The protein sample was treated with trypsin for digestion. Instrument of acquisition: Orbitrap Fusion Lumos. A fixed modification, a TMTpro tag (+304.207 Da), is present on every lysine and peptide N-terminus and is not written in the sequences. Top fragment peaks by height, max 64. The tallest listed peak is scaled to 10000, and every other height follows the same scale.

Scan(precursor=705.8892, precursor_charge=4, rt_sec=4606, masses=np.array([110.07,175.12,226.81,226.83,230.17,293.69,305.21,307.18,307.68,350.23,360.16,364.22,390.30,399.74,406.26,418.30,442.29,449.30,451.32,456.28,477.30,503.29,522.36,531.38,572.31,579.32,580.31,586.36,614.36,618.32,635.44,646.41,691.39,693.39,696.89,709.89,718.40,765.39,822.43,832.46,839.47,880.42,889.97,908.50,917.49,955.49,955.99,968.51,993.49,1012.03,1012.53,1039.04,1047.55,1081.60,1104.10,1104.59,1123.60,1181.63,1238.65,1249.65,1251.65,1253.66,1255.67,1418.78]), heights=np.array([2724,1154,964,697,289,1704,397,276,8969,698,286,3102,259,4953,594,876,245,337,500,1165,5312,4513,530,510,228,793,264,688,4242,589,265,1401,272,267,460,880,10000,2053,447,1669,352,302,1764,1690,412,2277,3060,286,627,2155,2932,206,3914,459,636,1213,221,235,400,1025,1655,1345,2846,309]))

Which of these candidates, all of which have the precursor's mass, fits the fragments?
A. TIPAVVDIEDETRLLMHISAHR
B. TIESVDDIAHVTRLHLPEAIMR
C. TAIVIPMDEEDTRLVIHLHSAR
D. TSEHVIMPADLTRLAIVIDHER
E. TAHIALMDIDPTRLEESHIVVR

Pick E, TAHIALMDIDPTRLEESHIVVR.

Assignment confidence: very strong
Labelled peaks: y1 = 175.12; y7 = 839.47; y8 = 968.51; y9 = 1081.60; y12(2+) = 718.40; y14(2+) = 832.46; y15(2+) = 889.97; y16(2+) = 955.49; y17(2+) = 1012.03; y18(2+) = 1047.55; y19(2+) = 1104.10; b1 = 406.26; b2 = 477.30; b3 = 614.36; b3(2+) = 307.68; b4(2+) = 364.22; b5(2+) = 399.74; b6(2+) = 456.28; b8(2+) = 579.32; y12-NH3 = 1418.78; y12-NH3(2+) = 709.89; y18-NH3(2+) = 1039.04; a2 = 449.30; a3 = 586.36; int. LMD = 360.16; imm(H) = 110.07; intact tag = 305.21; y16(2+) M+1 = 955.99; y17(2+) M+1 = 1012.53; y19(2+) M+1 = 1104.59